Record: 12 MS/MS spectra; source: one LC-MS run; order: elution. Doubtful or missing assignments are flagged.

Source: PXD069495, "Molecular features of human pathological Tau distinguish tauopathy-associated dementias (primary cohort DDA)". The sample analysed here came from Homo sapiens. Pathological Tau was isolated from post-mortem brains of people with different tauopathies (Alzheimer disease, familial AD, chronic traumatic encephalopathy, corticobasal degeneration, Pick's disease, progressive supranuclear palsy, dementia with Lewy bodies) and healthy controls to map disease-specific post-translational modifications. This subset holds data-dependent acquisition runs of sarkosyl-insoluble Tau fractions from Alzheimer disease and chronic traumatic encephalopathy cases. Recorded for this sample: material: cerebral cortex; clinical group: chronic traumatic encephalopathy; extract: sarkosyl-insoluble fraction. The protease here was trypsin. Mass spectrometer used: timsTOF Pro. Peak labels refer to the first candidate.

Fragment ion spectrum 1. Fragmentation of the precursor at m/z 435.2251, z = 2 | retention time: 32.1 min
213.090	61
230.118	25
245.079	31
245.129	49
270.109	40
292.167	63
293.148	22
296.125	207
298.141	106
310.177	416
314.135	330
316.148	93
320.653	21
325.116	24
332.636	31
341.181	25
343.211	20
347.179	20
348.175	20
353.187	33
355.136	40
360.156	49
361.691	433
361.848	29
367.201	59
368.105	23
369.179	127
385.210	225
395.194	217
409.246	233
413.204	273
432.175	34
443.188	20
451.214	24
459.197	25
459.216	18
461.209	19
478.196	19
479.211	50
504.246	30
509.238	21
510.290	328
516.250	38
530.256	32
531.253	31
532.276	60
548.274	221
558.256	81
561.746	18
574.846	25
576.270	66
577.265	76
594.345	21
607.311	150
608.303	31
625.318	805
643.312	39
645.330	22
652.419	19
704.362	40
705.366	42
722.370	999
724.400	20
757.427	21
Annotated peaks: [(213.09, "internal-PD"), (245.13, "b(2)"), (292.17, "y(2)-H2O"), (293.15, "y(2)-NH3"), (296.13, "internal-PDT-H2O"), (298.14, "internal-DTV-H2O"), (310.18, "y(2)"), (314.14, "internal-PDT"), (316.15, "internal-DTV"), (360.16, "b(3)"), (361.69, "y(6)^2"), (409.25, "y(3)"), (413.20, "internal-PDTV"), (443.19, "b(4)-H2O"), (461.21, "b(4)"), (510.29, "y(4)"), (576.27, "internal-PDTVY"), (607.31, "y(5)-H2O"), (608.30, "y(5)-NH3"), (625.32, "y(5)"), (704.36, "y(6)-H2O"), (722.37, "y(6)")]
Proposed peptides:
  FPDTVYK, 0.98
Elemental formula: C42H60N8O12
Explained intensity: 71%
Neutral mass: 868.436 Da

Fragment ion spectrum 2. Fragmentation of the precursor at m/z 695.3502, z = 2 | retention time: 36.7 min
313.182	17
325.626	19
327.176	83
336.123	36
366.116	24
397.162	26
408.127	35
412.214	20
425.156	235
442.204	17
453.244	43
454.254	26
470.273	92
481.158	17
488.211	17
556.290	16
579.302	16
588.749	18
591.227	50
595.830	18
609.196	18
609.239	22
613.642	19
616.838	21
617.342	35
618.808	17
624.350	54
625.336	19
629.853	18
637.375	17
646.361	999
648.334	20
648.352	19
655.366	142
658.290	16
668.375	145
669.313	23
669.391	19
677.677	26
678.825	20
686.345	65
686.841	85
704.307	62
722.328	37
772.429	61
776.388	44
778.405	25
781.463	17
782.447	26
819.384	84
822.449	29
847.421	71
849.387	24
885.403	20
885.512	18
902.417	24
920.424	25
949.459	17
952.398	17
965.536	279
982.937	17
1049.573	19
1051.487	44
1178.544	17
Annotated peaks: [(327.18, "b(3)-H3PO4"), (397.16, "a(3)"), (408.13, "b(3)-NH3"), (425.16, "b(3)"), (453.24, "y(4)-NH3"), (470.27, "y(4)"), (591.23, "b(5)-H2O"), (609.24, "b(5)"), (624.35, "b(6)-H3PO4"), (646.36, "parent-H3PO4^2"), (668.38, "y(6)"), (686.35, "parent-H2O^2"), (686.84, "parent-NH3^2"), (704.31, "b(6)-H2O"), (722.33, "b(6)"), (781.46, "y(7)"), (819.38, "b(7)"), (822.45, "b(8)-H3PO4"), (902.42, "b(8)-H2O"), (920.42, "b(8)"), (965.54, "y(9)")]
Proposed peptides:
  SRT(ph)PSLPTPPTR, 0.65
  S(ph)RTPSLPTPPTR, 0.05
The site of the modification is ambiguous.
Neutral mass: 1388.686 Da

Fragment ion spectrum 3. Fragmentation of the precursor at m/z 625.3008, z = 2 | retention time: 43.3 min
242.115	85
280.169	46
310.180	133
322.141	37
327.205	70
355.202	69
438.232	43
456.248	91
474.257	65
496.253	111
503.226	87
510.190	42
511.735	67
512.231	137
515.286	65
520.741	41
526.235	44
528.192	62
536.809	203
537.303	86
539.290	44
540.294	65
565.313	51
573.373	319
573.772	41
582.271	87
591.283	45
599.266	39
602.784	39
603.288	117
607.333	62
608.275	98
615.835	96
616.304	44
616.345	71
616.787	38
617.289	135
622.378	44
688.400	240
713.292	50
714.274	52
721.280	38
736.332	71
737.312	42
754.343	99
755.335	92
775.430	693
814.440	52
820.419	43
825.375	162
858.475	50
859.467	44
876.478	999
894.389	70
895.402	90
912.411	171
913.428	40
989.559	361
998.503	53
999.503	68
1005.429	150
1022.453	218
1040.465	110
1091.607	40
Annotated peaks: -
Proposed peptides: no reliable match
Neutral mass: 1248.587 Da

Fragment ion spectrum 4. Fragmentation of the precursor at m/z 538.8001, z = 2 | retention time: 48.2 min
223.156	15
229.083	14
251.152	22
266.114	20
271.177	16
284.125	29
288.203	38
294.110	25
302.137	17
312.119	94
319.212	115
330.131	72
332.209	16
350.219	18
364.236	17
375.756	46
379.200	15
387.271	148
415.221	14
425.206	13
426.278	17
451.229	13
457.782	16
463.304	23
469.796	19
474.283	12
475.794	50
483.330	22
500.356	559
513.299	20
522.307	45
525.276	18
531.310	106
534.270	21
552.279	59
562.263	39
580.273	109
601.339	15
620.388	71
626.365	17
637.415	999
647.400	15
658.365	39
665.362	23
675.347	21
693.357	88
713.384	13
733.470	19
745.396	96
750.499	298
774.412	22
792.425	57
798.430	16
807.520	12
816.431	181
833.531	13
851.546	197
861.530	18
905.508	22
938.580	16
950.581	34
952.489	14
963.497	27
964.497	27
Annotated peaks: [(601.34, "y(5)"), (658.37, "y(6)"), (745.40, "y(7)"), (816.43, "y(8)"), (963.50, "y(9)"), (964.50, "y(9) isotope")]
Proposed peptides:
  LFASGQNLAR, 0.85
Elemental formula: C47H77N15O14
Explained intensity: 9%
Neutral mass: 1075.586 Da

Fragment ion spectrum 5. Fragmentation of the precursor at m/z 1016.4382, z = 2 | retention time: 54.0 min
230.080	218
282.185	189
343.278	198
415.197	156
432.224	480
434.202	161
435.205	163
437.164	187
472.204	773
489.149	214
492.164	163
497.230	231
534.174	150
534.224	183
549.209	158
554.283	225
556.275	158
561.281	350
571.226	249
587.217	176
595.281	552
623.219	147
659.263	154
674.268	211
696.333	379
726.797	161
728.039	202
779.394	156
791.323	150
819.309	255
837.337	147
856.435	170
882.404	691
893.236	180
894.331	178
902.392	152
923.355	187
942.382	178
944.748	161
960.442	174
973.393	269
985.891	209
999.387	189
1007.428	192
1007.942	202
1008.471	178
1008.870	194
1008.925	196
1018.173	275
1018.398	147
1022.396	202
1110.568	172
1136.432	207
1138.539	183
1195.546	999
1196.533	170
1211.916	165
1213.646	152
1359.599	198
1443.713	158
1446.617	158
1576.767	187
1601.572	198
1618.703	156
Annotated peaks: [(230.08, "b(2)"), (415.20, "y(3)-NH3"), (432.22, "y(3)"), (472.20, "b(4)"), (595.28, "y(4)"), (674.27, "b(6)"), (696.33, "y(5)"), (819.31, "b(7)-H2O"), (837.34, "b(7)"), (882.40, "y(6)"), (894.33, "b(8)"), (1007.43, "parent-H2O^2"), (1007.94, "parent-NH3^2"), (1022.40, "b(9)"), (1138.54, "y(8)"), (1195.55, "y(9)")]
Proposed peptides:
  NDLEDSYGQQWTYEQR, 0.99
Elemental formula: C87H122N24O33
Explained intensity: 40%
Neutral mass: 2030.862 Da

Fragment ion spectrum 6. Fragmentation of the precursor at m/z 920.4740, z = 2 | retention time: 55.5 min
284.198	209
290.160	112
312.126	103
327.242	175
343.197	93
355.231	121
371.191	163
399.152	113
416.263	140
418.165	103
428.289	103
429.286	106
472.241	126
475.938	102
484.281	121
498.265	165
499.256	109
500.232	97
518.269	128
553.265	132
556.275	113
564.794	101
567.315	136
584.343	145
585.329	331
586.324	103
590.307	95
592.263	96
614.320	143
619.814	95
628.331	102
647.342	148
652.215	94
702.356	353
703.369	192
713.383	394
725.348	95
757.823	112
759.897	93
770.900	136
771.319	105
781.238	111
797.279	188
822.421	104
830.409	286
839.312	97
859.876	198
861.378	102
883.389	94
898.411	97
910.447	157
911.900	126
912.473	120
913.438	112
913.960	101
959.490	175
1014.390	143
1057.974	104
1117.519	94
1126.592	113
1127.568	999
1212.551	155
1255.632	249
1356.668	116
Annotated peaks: [(284.20, "internal-VAI"), (327.24, "a(4)"), (355.23, "b(4)"), (416.26, "y(4)"), (472.24, "internal-IETQ"), (484.28, "b(5)"), (567.32, "b(6)-H2O"), (585.33, "b(6)"), (619.81, "y(12)-NH3^2"), (713.38, "b(7)"), (959.49, "y(9)"), (1127.57, "y(11)"), (1255.63, "y(12)"), (1356.67, "y(13)")]
Proposed peptides:
  AVAIETQPAQ(deam)GELDAVAR, 0.75
Neutral mass: 1838.933 Da

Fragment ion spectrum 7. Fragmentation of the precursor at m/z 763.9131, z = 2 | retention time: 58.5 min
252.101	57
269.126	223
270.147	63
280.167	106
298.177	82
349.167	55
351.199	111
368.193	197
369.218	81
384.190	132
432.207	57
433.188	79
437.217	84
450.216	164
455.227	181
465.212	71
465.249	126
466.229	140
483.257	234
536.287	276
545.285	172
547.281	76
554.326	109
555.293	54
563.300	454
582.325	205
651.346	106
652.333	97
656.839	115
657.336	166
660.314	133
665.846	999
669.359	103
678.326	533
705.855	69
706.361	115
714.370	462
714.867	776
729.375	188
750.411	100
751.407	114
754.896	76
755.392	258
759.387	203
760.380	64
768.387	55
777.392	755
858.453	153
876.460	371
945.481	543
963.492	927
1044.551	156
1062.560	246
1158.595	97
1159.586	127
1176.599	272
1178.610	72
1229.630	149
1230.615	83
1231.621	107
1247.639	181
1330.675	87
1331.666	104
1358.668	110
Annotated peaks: [(270.15, "internal-PTA"), (280.17, "b(3)-H2O"), (298.18, "b(3)"), (349.17, "y(2)"), (351.20, "b(4)-H2O"), (369.22, "b(4)"), (384.19, "internal-PTAN"), (432.21, "y(3)-H2O"), (433.19, "y(3)-NH3"), (450.22, "y(3)"), (465.25, "b(5)-H2O"), (466.23, "b(5)-NH3"), (483.26, "b(5)"), (545.29, "y(4)-H2O"), (554.33, "a(6)"), (563.30, "y(4)"), (582.33, "b(6)"), (651.35, "b(7)"), (656.84, "y(12)-H2O^2"), (657.34, "y(12)-NH3^2"), (660.31, "y(5)-H2O"), (665.85, "y(12)^2"), (678.33, "y(5)"), (705.86, "y(13)-NH3^2"), (706.36, "y(13)-NH3^2 isotope"), (714.37, "y(13)^2"), (714.87, "y(13)^2 isotope"), (750.41, "b(8)"), (754.90, "parent-H2O^2"), (755.39, "parent-NH3^2"), (759.39, "y(6)-H2O"), (777.39, "y(6)"), (858.45, "y(7)-H2O"), (876.46, "y(7)"), (945.48, "y(8)"), (1044.55, "y(9)"), (1158.60, "y(10)"), (1229.63, "y(11)"), (1330.68, "y(12)")]
Proposed peptides:
  VPTANVS(-h2o)VVDLTC(pam)R, 0.35
  VPTANVSVVD(-h2o)LTC(pam)R, 0.30
The site of the modification is ambiguous.
Neutral mass: 1525.812 Da

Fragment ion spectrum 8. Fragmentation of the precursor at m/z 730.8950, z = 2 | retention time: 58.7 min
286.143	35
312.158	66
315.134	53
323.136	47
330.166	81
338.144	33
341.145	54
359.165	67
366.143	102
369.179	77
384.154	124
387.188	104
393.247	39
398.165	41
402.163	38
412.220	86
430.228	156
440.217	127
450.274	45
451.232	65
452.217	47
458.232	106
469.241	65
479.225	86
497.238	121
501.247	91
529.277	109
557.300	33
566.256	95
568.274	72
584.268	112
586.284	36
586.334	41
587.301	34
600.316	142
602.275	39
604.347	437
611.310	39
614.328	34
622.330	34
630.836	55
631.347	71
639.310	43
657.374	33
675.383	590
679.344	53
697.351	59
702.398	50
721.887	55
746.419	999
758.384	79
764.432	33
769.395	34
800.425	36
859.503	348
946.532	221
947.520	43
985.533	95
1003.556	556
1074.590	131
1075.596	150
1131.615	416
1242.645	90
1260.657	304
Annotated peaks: [(312.16, "b(3)-H2O"), (330.17, "b(3)"), (369.18, "b(4)-H2O"), (387.19, "b(4)"), (393.25, "y(3)"), (430.23, "a(5)"), (440.22, "b(5)-H2O"), (450.27, "y(4)"), (458.23, "b(5)"), (497.24, "b(6)-H2O"), (557.30, "y(13)-H2O^2"), (584.27, "b(7)-H2O"), (586.33, "y(6)-H2O"), (602.28, "b(7)"), (604.35, "y(6)"), (630.84, "y(14)^2"), (657.37, "y(7)-H2O"), (675.38, "y(7)"), (697.35, "b(8)-H2O"), (721.89, "parent-H2O^2"), (746.42, "y(8)"), (859.50, "y(9)"), (946.53, "y(10)"), (985.53, "y(11)-H2O"), (1003.56, "y(11)"), (1074.59, "y(12)"), (1075.60, "y(12) isotope"), (1131.62, "y(13)"), (1242.65, "y(14)-H2O"), (1260.66, "y(14)")]
Proposed peptides:
  TVEGAGSIAAAT(-h2o)GFVK, 0.85
Elemental formula: C65H105N17O21
Explained intensity: 73%
Neutral mass: 1459.775 Da

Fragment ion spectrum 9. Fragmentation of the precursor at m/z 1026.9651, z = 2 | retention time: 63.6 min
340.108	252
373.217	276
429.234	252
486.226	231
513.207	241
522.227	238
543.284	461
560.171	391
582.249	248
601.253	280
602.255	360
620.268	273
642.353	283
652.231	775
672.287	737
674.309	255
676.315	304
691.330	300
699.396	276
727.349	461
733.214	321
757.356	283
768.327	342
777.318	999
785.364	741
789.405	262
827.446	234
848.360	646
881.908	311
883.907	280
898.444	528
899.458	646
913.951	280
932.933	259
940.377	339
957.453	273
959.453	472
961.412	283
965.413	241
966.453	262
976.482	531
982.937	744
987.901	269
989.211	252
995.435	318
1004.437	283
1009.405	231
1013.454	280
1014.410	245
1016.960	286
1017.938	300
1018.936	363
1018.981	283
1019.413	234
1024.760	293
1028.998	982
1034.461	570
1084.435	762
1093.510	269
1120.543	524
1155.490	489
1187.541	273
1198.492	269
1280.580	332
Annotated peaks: [(486.23, "b(4)"), (601.25, "b(5)"), (672.29, "b(6)"), (691.33, "y(12)^2"), (768.33, "b(7)-NH3"), (785.36, "b(7)"), (848.36, "y(7)"), (898.44, "b(8)"), (961.41, "y(17)-H2O^2"), (1017.94, "parent-H2O^2"), (1155.49, "y(10)"), (1187.54, "b(11)-H2O")]
Proposed peptides:
  LDQEDALLGSYP(ox)VDDGC(pam)R, 0.30
Neutral mass: 2051.916 Da

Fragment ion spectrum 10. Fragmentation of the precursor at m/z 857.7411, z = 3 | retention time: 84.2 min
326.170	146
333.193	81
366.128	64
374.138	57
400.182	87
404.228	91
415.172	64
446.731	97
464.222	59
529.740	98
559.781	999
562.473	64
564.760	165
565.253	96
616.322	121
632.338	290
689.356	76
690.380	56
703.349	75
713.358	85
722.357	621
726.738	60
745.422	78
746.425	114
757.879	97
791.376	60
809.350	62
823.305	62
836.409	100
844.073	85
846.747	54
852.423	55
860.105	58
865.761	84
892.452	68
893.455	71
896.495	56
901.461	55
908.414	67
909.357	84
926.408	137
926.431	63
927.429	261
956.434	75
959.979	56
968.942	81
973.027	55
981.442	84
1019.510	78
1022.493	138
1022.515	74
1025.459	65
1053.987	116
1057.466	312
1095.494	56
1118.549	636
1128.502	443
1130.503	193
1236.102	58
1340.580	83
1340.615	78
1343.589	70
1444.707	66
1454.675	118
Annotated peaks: [(326.17, "internal-PDL"), (333.19, "y(3)"), (374.14, "internal-PEM(ox)"), (404.23, "y(4)"), (446.73, "y(8)^2"), (559.78, "y(10)^2"), (564.76, "b(10)^2"), (616.32, "y(11)^2"), (632.34, "y(6)"), (713.36, "y(13)-H2O^2"), (722.36, "y(13)^2"), (745.42, "y(7)"), (757.88, "y(14)^2"), (809.35, "b(7)-H2O"), (836.41, "parent-CH4SO^3"), (892.45, "y(8)"), (893.46, "y(8) isotope"), (908.41, "b(8)-H2O"), (926.43, "b(8)"), (1057.47, "b(9)"), (1118.55, "y(10)"), (1128.50, "b(10)"), (1340.58, "b(12)")]
Proposed peptides:
  DFYKN(deam)GTVMAPDLPEM(ox)LDLAGTR, 0.80
Neutral mass: 2570.201 Da

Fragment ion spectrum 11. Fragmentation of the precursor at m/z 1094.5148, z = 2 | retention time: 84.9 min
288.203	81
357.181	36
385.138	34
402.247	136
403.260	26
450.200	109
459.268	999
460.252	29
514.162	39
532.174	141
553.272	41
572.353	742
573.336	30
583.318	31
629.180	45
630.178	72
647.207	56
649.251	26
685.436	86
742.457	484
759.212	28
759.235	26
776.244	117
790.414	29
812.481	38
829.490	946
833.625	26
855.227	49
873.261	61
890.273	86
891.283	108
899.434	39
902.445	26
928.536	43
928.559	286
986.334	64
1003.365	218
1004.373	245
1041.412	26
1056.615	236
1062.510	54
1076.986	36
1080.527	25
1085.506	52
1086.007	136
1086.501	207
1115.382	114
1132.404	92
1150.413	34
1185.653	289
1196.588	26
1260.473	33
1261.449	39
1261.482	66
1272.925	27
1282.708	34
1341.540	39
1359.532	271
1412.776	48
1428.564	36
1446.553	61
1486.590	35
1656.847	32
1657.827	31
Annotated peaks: [(288.20, "y(2)"), (402.25, "y(3)"), (459.27, "y(4)"), (514.16, "b(4)-H2O"), (532.17, "b(4)"), (572.35, "y(5)"), (629.18, "b(5)-H2O"), (630.18, "b(5)-NH3"), (647.21, "b(5)"), (685.44, "y(6)"), (742.46, "y(7)"), (759.21, "b(6)-NH3"), (776.24, "b(6)"), (829.49, "y(8)"), (873.26, "b(7)-NH3"), (890.27, "b(7)"), (928.56, "y(9)"), (986.33, "b(8)-NH3"), (1003.37, "b(8)"), (1004.37, "b(8) isotope"), (1056.62, "y(10)"), (1085.51, "parent-H2O^2"), (1086.01, "parent-NH3^2"), (1086.50, "parent-NH3^2 isotope"), (1115.38, "b(9)-NH3"), (1132.40, "b(9)"), (1185.65, "y(11)"), (1260.47, "b(10)"), (1341.54, "b(11)-H2O"), (1359.53, "b(11)"), (1412.78, "y(13)"), (1428.56, "b(12)-H2O"), (1446.55, "b(12)"), (1486.59, "b(13)-NH3"), (1656.85, "y(15)")]
Proposed peptides:
  (fo)-ENEMDENLEQVSGIIGNLR, 0.65
Neutral mass: 2187.015 Da

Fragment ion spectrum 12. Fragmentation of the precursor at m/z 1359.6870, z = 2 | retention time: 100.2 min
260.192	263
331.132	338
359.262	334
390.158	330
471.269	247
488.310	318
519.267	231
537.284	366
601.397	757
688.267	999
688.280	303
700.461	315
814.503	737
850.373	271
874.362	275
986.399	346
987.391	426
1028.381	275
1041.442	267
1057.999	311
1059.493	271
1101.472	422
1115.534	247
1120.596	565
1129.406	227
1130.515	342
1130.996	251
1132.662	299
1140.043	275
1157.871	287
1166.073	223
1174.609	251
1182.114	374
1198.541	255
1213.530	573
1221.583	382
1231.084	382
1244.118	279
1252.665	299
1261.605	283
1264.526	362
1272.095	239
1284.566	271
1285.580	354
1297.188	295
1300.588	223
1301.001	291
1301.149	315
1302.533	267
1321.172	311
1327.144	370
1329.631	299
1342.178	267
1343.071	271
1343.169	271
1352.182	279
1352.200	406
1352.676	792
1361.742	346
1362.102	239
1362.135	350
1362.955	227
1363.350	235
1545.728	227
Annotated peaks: [(260.19, "y(2)"), (359.26, "y(3)"), (488.31, "y(4)"), (519.27, "b(6)-H2O"), (537.28, "b(6)"), (601.40, "y(5)"), (688.27, "b(7)"), (700.46, "y(6)"), (814.50, "y(7)"), (986.40, "b(10)"), (1059.49, "b(21)^2"), (1213.53, "b(12)"), (1221.58, "b(24)-NH3^2")]
Proposed peptides:
  GASIAHC(triox)PNSNLSLSSGFLNVLEVLK, 0.40
Neutral mass: 2717.359 Da